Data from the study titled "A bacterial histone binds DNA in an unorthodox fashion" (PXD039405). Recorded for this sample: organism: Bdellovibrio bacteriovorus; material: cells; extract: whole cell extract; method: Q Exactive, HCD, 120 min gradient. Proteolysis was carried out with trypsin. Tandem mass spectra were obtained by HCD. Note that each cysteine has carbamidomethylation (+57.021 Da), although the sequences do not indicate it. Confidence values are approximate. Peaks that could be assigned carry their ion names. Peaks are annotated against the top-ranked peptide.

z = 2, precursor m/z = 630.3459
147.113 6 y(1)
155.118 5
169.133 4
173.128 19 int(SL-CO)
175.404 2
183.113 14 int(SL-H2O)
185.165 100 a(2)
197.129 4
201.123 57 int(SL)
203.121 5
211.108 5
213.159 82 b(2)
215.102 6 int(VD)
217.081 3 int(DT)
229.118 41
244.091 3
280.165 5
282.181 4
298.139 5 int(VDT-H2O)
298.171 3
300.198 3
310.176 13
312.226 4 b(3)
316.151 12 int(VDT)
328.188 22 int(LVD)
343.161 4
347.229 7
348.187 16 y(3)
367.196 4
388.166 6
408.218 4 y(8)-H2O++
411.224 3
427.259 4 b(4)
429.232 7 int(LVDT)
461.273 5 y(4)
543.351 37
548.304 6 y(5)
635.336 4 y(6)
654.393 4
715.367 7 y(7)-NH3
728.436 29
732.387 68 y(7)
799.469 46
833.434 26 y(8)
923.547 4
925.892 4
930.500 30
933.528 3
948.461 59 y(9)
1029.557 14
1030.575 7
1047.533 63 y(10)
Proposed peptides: {"VLVDTPSSLSNK": "confident"}
Mods: none | Molecular formula: C54H94N14O20 | Theoretical neutral mass: 1258.6769 Da | Error: +0.3 ppm | Intensity explained: 67% | Bonds covered: 9 of 11 | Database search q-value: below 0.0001 | Protein: Chaperone protein DnaJ (dnaJ, A0A1Z3N3T7) | Location: 291-302 | Organism: Bdellovibrio bacteriovorus | Precursor neutral mass: 1258.677 Da